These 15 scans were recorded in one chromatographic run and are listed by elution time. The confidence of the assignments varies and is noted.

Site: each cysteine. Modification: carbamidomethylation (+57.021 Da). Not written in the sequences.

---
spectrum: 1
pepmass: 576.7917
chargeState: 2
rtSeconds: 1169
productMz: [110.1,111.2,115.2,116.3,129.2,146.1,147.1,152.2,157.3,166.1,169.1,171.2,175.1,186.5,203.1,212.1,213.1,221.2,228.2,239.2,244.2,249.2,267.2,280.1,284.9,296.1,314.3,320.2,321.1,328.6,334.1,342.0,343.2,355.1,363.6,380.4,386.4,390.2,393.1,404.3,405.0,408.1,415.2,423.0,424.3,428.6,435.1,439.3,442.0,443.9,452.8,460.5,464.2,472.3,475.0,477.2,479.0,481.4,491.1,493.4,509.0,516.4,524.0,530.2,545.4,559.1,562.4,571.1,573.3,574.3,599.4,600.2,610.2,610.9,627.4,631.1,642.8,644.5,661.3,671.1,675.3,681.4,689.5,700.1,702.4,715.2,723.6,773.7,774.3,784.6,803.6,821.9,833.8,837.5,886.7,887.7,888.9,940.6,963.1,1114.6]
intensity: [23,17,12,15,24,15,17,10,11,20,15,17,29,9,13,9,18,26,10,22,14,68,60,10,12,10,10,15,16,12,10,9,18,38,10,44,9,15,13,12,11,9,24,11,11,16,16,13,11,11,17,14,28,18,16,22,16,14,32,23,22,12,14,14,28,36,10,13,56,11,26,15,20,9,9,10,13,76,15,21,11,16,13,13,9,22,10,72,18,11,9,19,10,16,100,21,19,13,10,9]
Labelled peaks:
175.1 y1
573.3 y6
644.5 y7
773.7 y8
886.7 y9
267.2 b2
380.4 b3
228.2 y2-H2O
249.2 b2-H2O
562.4 b5-H2O
239.2 a2
110.1 imm(H)
574.3 y6 iso1
887.7 y9 iso1
ID: EHIEAAAQGAR, 70%

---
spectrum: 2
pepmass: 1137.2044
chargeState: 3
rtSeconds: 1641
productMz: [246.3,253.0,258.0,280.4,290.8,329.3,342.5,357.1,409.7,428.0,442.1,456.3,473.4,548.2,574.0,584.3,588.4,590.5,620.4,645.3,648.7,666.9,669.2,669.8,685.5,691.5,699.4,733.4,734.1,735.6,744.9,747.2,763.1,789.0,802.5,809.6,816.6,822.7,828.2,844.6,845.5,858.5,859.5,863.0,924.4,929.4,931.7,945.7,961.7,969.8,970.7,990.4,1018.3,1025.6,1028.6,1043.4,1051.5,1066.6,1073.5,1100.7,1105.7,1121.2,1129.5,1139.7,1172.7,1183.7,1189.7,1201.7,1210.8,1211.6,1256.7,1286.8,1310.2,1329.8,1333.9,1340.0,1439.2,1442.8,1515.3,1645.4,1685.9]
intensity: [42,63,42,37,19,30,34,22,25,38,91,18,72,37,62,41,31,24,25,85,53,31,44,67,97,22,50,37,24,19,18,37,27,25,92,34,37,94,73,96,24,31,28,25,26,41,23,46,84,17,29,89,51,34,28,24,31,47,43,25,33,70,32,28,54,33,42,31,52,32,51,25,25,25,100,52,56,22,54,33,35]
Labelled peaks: nothing assigned
ID: no confident match

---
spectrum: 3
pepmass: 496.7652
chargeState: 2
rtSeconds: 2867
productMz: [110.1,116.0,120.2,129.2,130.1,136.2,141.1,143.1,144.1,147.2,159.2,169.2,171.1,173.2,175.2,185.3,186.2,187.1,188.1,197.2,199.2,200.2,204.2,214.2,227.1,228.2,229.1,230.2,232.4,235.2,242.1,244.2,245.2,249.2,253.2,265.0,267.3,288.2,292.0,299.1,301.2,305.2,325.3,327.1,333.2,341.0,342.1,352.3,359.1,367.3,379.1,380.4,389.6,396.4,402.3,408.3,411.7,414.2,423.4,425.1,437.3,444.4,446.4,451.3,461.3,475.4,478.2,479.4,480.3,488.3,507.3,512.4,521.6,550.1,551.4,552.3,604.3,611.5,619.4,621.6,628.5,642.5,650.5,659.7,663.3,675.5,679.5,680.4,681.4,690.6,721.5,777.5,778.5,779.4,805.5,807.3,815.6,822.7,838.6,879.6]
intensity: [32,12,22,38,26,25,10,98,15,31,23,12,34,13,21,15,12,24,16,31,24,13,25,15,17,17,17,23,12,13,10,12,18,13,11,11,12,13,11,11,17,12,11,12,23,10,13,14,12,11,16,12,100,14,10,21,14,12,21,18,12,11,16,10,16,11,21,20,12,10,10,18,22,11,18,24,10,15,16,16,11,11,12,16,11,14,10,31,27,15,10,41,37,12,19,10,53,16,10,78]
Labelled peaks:
147.2 y1
333.2 y2
446.4 y3
675.5 y5
879.6 y7
171.1 b2
129.2 y1-H2O
143.1 a2
159.2 imm(W)
ID: IGM(+15.99)TQIWK, 75%

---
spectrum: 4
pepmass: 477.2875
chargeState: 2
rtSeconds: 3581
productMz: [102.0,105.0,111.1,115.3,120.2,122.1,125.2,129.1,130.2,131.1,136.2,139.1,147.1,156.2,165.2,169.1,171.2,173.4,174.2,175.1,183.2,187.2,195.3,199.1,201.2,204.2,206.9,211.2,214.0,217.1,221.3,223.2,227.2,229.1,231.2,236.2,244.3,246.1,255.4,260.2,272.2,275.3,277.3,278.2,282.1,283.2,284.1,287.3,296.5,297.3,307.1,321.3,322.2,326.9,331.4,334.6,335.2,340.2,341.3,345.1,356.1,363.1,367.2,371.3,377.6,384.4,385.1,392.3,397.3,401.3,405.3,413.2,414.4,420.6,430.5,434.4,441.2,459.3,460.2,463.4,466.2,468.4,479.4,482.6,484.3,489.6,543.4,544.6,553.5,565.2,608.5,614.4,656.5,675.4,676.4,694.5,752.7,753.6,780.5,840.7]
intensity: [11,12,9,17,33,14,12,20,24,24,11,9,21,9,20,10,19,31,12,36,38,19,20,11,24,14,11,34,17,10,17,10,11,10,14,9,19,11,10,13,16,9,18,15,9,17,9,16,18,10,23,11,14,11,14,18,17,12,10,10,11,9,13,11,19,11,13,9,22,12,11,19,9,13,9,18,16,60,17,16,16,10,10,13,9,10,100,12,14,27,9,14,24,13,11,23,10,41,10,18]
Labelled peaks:
147.1 y1
260.2 y2
543.4 y5
656.5 y6
753.6 y7
201.2 b2
694.5 b7
130.2 y1-NH3
183.2 b2-H2O
173.4 a2
468.4 p-H2O²⁺
544.6 y5 iso1
ID: ISPLPDALK, 98%

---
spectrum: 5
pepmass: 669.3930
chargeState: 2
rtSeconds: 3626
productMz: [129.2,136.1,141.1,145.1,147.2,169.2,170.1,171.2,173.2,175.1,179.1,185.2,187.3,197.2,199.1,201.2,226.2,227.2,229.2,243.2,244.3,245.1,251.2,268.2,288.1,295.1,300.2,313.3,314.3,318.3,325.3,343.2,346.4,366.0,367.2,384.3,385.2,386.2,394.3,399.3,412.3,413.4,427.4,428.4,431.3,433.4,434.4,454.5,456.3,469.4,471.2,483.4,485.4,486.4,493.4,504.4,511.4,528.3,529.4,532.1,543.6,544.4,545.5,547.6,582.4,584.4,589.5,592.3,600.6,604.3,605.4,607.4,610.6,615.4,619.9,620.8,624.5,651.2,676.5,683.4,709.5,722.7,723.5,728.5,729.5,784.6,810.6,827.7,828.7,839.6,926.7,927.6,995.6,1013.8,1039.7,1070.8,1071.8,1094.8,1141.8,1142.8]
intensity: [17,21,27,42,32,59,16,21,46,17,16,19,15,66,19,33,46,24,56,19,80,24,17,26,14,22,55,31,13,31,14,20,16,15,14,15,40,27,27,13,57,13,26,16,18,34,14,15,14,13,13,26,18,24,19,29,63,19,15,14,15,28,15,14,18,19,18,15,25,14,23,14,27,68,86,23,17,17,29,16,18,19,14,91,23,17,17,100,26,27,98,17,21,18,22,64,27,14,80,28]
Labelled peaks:
147.2 y1
244.3 y2
683.4 y7
584.4 y11²⁺
171.2 b2
839.6 b8
1094.8 b11
226.2 y2-H2O
ID: AVLENQLAIAAPK, 55%

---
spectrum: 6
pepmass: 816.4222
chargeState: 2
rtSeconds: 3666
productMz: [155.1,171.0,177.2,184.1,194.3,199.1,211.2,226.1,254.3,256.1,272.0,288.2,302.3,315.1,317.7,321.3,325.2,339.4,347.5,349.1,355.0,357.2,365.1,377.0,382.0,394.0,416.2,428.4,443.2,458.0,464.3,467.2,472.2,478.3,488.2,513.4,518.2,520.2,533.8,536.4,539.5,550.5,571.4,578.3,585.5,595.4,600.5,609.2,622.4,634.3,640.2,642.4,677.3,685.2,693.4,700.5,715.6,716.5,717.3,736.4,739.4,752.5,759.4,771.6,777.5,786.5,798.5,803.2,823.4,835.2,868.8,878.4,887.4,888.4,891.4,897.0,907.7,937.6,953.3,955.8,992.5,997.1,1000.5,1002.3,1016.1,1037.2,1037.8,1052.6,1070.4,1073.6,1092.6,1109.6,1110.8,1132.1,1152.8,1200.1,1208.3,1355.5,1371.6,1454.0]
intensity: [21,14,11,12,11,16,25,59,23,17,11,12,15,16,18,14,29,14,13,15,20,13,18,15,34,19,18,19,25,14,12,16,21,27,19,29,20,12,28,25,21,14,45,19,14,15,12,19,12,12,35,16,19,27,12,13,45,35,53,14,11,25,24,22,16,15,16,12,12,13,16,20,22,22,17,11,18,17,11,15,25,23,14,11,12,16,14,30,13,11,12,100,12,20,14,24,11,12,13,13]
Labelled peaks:
349.1 y3
464.3 y4
478.3 y9²⁺
1052.6 y10
1109.6 y11
717.3 y14²⁺
199.1 b2
677.3 b7
171.0 a2
ID: VVPQVGPSYGLADSSR, 80%

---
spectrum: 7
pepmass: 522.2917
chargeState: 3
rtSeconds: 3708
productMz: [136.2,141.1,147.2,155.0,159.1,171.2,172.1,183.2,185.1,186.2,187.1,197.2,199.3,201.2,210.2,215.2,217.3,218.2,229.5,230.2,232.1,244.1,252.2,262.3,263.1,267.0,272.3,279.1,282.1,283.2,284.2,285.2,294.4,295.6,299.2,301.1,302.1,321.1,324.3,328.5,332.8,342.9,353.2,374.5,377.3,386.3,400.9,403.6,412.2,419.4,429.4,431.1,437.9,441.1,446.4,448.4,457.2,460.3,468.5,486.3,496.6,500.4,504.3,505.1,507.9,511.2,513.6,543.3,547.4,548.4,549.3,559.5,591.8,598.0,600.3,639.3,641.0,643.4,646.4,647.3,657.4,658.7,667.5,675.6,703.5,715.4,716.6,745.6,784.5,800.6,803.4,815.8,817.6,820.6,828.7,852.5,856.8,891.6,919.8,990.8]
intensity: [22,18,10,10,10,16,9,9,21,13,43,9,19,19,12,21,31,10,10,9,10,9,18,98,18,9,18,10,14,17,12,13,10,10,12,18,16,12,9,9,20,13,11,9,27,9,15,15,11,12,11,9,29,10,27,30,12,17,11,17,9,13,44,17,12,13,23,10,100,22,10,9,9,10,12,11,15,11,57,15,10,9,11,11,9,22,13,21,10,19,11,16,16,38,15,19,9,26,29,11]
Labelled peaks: nothing assigned
ID: none found

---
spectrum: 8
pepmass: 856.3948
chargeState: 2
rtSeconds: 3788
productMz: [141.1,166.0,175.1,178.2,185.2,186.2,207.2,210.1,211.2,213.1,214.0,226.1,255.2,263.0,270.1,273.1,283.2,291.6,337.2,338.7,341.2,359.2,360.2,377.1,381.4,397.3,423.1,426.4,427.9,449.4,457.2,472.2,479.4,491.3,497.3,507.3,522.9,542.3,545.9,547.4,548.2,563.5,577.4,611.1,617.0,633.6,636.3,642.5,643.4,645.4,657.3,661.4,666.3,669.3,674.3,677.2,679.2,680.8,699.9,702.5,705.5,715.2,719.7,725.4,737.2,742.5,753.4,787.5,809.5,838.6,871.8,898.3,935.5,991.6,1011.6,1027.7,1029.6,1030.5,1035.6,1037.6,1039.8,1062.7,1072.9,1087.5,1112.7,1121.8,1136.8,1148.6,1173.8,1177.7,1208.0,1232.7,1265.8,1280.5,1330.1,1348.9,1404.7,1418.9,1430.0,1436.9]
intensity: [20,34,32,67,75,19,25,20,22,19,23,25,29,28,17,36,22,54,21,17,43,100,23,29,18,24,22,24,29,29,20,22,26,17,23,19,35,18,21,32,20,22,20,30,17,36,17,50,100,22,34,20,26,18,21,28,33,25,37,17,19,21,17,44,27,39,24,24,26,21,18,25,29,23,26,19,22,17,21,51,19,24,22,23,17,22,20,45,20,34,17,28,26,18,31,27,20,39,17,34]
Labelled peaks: nothing assigned
ID: not identified

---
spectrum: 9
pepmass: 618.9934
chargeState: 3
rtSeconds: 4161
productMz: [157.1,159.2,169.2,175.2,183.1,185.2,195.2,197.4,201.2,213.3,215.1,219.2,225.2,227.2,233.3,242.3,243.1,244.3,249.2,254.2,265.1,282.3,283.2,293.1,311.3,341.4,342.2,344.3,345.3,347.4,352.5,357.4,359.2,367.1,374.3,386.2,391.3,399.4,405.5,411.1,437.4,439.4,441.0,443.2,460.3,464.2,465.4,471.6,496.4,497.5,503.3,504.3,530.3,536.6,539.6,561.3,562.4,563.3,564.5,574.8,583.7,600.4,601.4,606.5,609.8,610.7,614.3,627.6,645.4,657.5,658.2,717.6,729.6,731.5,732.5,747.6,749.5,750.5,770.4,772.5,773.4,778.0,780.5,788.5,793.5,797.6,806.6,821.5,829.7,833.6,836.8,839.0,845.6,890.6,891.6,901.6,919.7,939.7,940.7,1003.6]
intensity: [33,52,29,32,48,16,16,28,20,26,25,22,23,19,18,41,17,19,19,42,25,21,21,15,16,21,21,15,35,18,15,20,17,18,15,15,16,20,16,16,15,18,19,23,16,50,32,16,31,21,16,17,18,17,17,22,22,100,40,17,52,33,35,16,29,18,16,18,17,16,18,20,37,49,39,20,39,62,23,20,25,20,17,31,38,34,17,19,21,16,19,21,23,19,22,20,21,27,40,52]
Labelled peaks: nothing assigned
ID: none found

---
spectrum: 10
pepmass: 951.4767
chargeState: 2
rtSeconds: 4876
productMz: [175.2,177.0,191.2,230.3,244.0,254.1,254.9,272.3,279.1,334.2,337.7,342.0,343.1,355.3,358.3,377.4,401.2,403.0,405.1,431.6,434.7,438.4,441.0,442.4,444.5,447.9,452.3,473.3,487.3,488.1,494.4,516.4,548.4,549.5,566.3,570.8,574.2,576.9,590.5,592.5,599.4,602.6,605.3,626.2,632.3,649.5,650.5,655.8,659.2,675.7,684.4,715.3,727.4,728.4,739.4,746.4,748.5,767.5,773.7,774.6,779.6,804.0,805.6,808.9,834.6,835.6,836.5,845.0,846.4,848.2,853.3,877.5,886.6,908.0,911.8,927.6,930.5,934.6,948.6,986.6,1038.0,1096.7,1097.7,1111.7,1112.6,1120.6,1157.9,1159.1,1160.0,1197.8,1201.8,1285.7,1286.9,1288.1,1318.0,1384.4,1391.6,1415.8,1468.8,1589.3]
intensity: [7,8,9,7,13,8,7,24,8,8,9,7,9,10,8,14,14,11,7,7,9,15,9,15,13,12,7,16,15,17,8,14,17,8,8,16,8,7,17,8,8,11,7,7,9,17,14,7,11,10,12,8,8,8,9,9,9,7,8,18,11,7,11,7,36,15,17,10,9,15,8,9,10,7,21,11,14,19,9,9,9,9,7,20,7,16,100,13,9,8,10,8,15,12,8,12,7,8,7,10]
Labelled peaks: nothing assigned
ID: no reliable match

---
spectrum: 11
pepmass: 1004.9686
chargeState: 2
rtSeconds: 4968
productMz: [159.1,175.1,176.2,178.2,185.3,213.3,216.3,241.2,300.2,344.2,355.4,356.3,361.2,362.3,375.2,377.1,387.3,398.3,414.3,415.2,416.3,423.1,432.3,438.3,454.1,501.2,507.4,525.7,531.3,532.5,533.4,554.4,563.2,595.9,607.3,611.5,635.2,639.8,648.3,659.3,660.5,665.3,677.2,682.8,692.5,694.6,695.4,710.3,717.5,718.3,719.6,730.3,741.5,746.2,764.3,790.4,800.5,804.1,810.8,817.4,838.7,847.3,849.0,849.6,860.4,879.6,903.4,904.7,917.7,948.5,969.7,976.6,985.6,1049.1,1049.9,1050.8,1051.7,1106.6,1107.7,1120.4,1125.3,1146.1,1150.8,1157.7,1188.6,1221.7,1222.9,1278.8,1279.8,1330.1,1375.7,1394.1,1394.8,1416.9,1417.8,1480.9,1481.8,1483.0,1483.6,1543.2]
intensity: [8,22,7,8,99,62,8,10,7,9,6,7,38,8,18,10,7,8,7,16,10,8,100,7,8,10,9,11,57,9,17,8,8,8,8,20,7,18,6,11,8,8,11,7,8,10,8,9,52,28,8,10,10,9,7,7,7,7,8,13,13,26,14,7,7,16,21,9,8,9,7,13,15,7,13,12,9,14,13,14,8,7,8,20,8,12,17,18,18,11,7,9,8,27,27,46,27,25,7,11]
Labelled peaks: nothing assigned
ID: unassigned

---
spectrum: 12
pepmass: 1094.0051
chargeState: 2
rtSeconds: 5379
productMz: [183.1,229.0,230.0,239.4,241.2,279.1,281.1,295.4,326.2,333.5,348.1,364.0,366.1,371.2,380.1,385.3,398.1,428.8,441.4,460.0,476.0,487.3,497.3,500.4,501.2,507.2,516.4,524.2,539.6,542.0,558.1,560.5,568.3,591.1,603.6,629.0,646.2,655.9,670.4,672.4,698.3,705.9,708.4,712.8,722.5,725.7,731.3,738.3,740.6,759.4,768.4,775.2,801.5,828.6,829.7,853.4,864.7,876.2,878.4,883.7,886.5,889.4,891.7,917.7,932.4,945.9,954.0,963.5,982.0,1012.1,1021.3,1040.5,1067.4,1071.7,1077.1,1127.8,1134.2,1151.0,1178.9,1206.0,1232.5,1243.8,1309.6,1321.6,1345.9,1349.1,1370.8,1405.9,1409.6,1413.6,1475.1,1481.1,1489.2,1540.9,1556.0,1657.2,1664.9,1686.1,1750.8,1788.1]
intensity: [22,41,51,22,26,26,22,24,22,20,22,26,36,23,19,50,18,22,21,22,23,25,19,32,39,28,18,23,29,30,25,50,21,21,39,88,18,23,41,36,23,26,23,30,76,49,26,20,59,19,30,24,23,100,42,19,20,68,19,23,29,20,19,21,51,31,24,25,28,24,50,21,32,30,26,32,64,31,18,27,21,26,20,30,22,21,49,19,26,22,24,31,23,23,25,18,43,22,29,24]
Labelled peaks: nothing assigned
ID: no reliable match

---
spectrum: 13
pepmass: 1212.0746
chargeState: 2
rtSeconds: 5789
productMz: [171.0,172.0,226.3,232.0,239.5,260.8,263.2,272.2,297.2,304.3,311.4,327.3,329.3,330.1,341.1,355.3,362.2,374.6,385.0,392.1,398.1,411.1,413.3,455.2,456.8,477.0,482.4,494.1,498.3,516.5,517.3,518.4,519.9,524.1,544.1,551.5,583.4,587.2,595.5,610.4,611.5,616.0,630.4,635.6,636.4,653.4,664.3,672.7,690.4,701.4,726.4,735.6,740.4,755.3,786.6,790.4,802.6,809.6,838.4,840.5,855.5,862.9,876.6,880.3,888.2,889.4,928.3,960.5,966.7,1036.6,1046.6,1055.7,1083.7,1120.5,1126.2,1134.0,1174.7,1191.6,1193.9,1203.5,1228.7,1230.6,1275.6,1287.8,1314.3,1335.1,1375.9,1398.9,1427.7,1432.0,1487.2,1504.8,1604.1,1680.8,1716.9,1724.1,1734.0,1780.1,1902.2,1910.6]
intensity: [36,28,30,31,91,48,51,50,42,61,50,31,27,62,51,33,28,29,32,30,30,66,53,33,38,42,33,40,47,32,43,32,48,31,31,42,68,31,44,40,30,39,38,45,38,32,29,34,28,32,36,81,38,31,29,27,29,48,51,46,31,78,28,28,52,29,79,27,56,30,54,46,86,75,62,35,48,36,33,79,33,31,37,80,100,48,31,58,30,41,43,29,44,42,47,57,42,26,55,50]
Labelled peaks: nothing assigned
ID: no reliable match

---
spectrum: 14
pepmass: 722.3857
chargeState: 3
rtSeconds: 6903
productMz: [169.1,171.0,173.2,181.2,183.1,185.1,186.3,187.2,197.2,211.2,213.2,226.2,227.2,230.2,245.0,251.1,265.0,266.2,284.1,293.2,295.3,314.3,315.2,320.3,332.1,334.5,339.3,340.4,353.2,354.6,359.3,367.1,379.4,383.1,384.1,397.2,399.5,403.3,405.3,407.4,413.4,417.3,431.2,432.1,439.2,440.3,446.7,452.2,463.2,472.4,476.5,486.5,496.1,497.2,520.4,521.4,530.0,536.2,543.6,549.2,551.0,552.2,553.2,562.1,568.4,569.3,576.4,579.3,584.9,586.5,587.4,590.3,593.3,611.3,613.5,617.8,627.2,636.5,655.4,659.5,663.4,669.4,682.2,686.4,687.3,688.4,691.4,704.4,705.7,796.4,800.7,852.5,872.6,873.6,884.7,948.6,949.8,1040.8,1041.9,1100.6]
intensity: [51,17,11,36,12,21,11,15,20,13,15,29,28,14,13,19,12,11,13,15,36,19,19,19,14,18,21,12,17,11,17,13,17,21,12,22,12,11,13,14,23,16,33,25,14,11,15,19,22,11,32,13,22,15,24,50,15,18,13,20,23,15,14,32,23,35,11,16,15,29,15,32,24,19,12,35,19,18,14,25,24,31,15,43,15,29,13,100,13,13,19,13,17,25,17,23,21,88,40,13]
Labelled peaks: nothing assigned
ID: not identified

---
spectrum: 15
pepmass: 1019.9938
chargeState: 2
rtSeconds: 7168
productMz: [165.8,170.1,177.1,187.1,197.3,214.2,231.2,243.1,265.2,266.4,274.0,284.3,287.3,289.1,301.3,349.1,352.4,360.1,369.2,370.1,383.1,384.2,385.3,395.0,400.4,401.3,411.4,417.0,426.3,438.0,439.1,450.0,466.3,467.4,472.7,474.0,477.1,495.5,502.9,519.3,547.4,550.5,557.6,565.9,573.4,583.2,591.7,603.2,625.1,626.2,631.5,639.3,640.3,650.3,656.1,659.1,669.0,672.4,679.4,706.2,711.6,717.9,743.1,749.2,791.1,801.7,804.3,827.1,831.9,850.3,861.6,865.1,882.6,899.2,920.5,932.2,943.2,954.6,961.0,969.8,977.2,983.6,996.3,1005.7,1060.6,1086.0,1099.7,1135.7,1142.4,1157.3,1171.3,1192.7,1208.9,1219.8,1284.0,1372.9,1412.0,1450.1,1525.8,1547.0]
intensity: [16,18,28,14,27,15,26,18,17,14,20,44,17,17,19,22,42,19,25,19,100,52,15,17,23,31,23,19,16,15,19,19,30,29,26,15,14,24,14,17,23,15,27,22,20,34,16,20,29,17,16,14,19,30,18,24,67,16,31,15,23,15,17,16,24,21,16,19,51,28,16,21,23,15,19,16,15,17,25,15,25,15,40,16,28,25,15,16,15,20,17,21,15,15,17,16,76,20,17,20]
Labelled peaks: nothing assigned
ID: no confident match

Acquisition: The peptides come from proteins digested with trypsin. Frag. method: HCD. MS2 resolution: low (0.5 m/z tolerance).